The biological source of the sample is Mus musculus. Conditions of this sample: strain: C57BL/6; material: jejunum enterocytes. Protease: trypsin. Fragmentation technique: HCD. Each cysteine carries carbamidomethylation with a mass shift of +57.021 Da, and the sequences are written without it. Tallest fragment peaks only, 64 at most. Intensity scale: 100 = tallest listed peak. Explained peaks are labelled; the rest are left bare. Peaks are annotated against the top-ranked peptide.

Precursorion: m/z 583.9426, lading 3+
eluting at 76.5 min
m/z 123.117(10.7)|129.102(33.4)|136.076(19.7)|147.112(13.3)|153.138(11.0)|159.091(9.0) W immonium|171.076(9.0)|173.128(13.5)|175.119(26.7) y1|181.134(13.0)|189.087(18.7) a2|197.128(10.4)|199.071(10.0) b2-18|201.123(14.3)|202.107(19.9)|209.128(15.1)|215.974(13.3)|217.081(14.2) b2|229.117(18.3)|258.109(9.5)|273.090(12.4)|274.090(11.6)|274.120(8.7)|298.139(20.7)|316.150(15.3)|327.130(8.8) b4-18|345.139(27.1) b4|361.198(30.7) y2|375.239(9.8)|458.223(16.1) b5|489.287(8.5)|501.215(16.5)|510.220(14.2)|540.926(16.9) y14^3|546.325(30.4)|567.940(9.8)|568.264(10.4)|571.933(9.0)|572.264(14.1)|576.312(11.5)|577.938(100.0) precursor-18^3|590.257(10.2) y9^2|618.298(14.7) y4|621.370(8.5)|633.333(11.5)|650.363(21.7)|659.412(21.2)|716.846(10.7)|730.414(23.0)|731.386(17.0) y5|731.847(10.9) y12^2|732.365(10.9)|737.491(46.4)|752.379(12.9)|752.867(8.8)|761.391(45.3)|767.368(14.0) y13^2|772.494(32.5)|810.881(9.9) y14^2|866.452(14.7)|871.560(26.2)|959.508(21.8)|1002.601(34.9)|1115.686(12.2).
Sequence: ESAGLIPSPELQEWR with a calcium ion in place of two protons (+37.947 Da) (unlocalised)
Probability: 90%
Alternative assignments: nothing close
From protein: 55 kDa erythrocyte membrane protein (Mpp1, P70290)
Organism: Mus musculus
Measured neutral mass: 1748.806 Da